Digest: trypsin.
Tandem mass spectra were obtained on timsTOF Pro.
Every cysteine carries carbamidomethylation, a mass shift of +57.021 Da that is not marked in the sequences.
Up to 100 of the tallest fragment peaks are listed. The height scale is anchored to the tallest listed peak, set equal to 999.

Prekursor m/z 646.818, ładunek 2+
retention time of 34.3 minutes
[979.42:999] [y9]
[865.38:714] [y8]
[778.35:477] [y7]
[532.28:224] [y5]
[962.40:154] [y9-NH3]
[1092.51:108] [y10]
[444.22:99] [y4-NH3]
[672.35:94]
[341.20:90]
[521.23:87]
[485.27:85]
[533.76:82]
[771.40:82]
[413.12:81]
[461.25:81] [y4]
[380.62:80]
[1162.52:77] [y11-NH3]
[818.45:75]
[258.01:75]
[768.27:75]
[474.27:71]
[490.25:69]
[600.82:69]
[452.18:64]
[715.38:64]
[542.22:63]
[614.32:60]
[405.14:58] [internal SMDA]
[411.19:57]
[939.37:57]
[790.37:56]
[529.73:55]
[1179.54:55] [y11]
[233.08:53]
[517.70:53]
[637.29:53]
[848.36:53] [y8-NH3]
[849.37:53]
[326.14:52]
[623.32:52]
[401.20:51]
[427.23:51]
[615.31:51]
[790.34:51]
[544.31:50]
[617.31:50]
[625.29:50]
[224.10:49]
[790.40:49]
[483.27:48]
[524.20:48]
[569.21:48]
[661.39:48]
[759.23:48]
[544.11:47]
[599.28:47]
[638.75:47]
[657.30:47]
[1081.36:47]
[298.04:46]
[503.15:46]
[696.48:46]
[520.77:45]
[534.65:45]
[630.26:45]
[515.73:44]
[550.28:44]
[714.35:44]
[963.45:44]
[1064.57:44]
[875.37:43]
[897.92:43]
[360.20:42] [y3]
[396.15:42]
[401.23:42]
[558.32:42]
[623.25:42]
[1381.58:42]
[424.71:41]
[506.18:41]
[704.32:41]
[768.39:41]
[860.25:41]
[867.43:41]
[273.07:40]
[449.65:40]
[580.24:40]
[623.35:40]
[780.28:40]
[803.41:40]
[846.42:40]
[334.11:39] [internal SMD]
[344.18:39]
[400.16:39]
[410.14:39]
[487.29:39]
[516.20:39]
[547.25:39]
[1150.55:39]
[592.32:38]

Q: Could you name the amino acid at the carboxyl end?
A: Arginine, R.

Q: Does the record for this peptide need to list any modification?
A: Nope.

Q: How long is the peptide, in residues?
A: Number of residues: 12.

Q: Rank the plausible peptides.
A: ISINSMDATGQR (0.99)

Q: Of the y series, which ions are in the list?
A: y3, y4, y5, y7, y8, y9, y10 and y11.

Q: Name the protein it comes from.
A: Argininosuccinate lyase (LOC113064012, A0A6P6M0Q4, Carassius auratus), residues 226 to 237; it is shared, with other genes numbering 41.